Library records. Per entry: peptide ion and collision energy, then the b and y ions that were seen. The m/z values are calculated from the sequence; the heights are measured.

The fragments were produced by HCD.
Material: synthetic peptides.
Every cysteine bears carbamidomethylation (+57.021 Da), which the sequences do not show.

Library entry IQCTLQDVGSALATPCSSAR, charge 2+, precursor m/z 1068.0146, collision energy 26
677.30:100% (y6)
1177.56:63% (y12)
778.35:47% (y7)
849.39:33% (y8)
962.47:26% (y9)
1391.66:21% (y14)
958.47:14% (b8)
1120.54:14% (y11)
859.40:13% (b7)
1033.51:13% (y10)
1276.63:13% (y13)
1519.72:13% (y15)
503.23:12% (b4)
242.15:11% (b2)
616.31:10% (b5)
402.18:8% (b3)
744.37:7% (b6)
1173.56:6% (b11)
1286.64:6% (b12)
1357.68:6% (b13)
1458.73:6% (b14)
1015.49:5% (b9)
175.12:4% (y1)
420.22:3% (y4)
1632.80:3% (y16)
333.19:2% (y3)
1102.52:2% (b10)
1733.85:2% (y17)
246.16:1% (y2)
580.25:1% (y5)
947.44:1% (y18(2+))

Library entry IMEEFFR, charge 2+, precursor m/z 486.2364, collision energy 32
727.34:100% (y5)
858.38:65% (y6)
598.30:24% (y4)
469.26:15% (y3)
175.12:14% (y1)
245.13:10% (b2)
322.19:5% (y2)
374.17:1% (b3)
429.69:1% (y6(2+))

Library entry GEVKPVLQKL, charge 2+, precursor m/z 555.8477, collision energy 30
697.46:100% (y6)
260.20:57% (y2)
851.50:54% (b8)
723.44:46% (b7)
187.07:32% (b2)
610.36:24% (b6)
825.56:24% (y7)
462.82:18% (y8(2+))
413.28:15% (y7(2+))
286.14:13% (b3)
501.34:12% (y4)
388.26:10% (y3)
924.62:9% (y8)
132.10:5% (y1)
349.23:5% (y6(2+))
414.23:5% (b4)
979.59:4% (b9)
362.22:3% (b7(2+))
490.30:3% (b9(2+))
511.29:3% (b5)
600.41:3% (y5)

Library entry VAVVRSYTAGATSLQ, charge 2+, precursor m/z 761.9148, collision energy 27
147.08:100% (y1)
260.16:51% (y2)
1376.75:28% (b14)
538.30:27% (b11(2+))
1075.59:23% (b11)
1263.67:22% (b13)
1176.64:18% (b12)
947.53:17% (b9)
502.78:16% (b10(2+))
448.24:15% (y4)
347.19:14% (y3)
588.82:11% (b12(2+))
876.49:11% (b8)
171.11:10% (b2)
775.45:10% (b7)
1004.55:9% (b10)
270.18:8% (b3)
525.35:8% (b5)
576.30:5% (y6)
647.34:5% (y7)
612.38:3% (b6)
632.34:3% (b13(2+))
748.38:3% (y8)
369.25:2% (b4)
519.28:2% (y5)
1154.58:2% (y11)
1253.65:2% (y12)
474.27:1% (b9(2+))

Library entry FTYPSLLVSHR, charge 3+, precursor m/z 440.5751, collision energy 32
498.28:100% (y4)
454.77:80% (y8(2+))
399.21:72% (y3)
611.36:69% (y5)
811.48:67% (y7)
908.53:40% (y8)
724.45:34% (y6)
175.12:31% (y1)
249.12:20% (b2)
536.30:11% (y9(2+))
312.18:8% (y2)
406.24:6% (y7(2+))
306.18:5% (y5(2+))
362.73:5% (y6(2+))
200.11:3% (y3(2+))
249.64:3% (y4(2+))
412.19:3% (b3)
156.59:2% (y2(2+))
596.27:2% (b5)
709.36:2% (b6)

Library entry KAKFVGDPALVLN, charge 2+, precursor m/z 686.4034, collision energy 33
514.30:100% (b10(2+))
1027.59:80% (b10)
1126.66:70% (b11)
457.76:53% (b9(2+))
246.14:48% (y2)
563.83:48% (b11(2+))
746.42:48% (b7)
914.51:47% (b9)
133.06:31% (y1)
574.37:20% (b5)
328.23:8% (b3)
475.30:8% (b4)
620.38:7% (b12(2+))
631.39:7% (b6)
200.14:5% (b2)
626.39:5% (y6)
345.21:4% (y3)
422.24:4% (b8(2+))
1239.75:4% (b12)
373.71:3% (b7(2+))

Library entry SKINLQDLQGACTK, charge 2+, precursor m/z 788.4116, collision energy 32
216.13:100% (b2)
1247.60:91% (y11)
536.25:89% (y5)
892.42:78% (y8)
777.39:62% (y7)
1020.48:62% (y9)
329.22:59% (b3)
1360.69:58% (y12)
1133.56:53% (y10)
408.19:48% (y3)
664.31:32% (y6)
248.16:26% (y2)
556.35:21% (b5)
443.26:19% (b4)
479.23:16% (y4)
147.11:15% (y1)
799.43:13% (b7)
1168.63:12% (b11)
684.40:9% (b6)
1040.57:9% (b9)
912.51:8% (b8)
567.28:6% (y10(2+))
744.90:6% (y13(2+))
1097.59:4% (b10)
549.30:3% (b10(2+))
1328.66:3% (b12)